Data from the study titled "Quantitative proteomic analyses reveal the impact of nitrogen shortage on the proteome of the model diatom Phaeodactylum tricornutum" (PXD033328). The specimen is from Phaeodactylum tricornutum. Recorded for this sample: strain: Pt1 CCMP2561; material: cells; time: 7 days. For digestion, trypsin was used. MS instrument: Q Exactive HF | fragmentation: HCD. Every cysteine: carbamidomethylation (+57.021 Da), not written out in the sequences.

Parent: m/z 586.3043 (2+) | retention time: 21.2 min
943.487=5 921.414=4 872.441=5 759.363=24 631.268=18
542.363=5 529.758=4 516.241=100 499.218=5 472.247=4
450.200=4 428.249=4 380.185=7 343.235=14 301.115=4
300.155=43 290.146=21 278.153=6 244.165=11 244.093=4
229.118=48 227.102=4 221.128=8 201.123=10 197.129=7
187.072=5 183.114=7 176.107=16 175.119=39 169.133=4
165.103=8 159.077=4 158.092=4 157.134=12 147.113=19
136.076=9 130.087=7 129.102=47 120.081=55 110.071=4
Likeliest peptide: LDAIKDPEDR [confident, 99%]
Molecular formula: C49H82N14O19
Error: +5.1 ppm
Bond coverage: 8 of 9
From protein: Carbonic anhydrase (CA, Q945G8)
Location: 190-199
Protein's organism: Phaeodactylum tricornutum
Measured neutral mass: 1170.594 Da
Termini: one end was not made by the enzyme
Assigned peaks: y1-NH3 158.092, int DA-CO 159.077, y1 175.119, int DA 187.072, a2 201.123, int PE 227.102, b2 229.118, y2 290.146, b3 300.155, y6^2+ 380.185, int DAIK 428.249, y8^2+ 472.247, y4-NH3 499.218, y4 516.241, y9^2+ 529.758, y5 631.268, y6 759.363, y7 872.441, y8 943.487